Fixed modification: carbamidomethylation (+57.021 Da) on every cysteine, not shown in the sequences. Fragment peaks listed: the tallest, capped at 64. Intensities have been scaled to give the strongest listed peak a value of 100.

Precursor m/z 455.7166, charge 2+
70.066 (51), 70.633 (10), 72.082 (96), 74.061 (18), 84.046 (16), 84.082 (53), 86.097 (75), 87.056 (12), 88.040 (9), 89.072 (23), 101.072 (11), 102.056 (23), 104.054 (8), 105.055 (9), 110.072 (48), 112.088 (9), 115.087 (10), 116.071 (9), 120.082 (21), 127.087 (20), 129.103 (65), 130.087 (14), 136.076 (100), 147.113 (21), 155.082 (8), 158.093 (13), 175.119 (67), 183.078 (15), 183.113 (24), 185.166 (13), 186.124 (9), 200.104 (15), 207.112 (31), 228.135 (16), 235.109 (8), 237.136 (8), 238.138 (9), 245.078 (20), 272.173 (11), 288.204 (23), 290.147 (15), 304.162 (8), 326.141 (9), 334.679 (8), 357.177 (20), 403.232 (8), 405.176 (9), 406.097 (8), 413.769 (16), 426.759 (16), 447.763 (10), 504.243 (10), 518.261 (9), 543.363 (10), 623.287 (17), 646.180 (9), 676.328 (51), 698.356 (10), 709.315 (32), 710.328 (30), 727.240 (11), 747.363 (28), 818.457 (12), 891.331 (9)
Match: YASADVER
Estimated confidence: very strong
Mods: none; Chemical formula: C38H59N11O15; Mass error: -0.6 ppm; Bonds covered: 6 of 7; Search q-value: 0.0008; Neutral mass: 909.419 Da
Assignments: 72.082 [imm V], 84.046 [imm E-H2O], 88.040 [imm D], 102.056 [imm E], 112.088 [imm R-NH3], 136.076 [imm Y], 158.093 [y1-NH3], 175.119 [y1], 207.112 [a2], 235.109 [b2], 304.162 [y2], 403.232 [y3], 518.261 [y4], 676.328 [y6], 747.363 [y7]

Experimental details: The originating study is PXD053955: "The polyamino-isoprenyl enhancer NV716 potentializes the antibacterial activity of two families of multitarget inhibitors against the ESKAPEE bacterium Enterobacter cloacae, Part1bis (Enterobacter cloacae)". The sample material stems from Enterobacter cloacae. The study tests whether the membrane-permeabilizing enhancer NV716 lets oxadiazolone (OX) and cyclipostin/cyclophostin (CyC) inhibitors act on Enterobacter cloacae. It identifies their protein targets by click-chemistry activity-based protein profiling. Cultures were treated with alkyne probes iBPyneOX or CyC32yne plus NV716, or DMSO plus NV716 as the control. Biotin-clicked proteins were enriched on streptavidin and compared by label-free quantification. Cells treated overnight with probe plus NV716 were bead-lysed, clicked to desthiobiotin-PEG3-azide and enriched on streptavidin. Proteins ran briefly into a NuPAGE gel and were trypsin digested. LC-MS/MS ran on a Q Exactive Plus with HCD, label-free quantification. Conditions of this sample: strain: ATCC 23355; material: cell lysate; extract: streptavidin enrichment of click-labelled proteins. Proteins were proteolysed with trypsin. Mass spectrometer used: Q Exactive Plus. The peak lists were processed by MaxQuant, which moves fragments of known charge to their 1+ m/z.